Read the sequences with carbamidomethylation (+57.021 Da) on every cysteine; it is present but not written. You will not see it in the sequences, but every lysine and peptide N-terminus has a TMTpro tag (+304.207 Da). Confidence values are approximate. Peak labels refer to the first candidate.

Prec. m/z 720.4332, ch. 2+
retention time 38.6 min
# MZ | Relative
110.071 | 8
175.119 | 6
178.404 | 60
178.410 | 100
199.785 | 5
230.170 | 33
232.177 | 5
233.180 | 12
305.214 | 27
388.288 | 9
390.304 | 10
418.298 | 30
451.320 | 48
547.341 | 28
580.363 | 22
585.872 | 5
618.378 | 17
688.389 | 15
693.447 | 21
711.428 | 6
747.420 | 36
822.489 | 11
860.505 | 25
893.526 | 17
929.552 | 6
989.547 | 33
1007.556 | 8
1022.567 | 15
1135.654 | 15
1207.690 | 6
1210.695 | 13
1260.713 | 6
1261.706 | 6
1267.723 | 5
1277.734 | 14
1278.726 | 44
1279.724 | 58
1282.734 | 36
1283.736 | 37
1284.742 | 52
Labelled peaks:
305.214 → tag ion
390.304 → a1
418.298 → b1
451.320 → y1
547.341 → b2
580.363 → y2
618.378 → b3
693.447 → y3
711.428 → precursor-H2O²⁺
747.420 → b4
822.489 → y4
860.505 → b5
893.526 → y5
989.547 → b6
1022.567 → y6
Possible identities:
1) LEAELEK | 60%
2) IEAELEK | 40%
The I/L forms fit the peaks equally well.
Observed mass: 1438.852 Da

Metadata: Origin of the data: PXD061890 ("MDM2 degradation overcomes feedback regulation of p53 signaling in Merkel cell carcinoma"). The material is from Homo sapiens. Proteolysis was carried out with trypsin. Instrument: Orbitrap Fusion Lumos, HCD.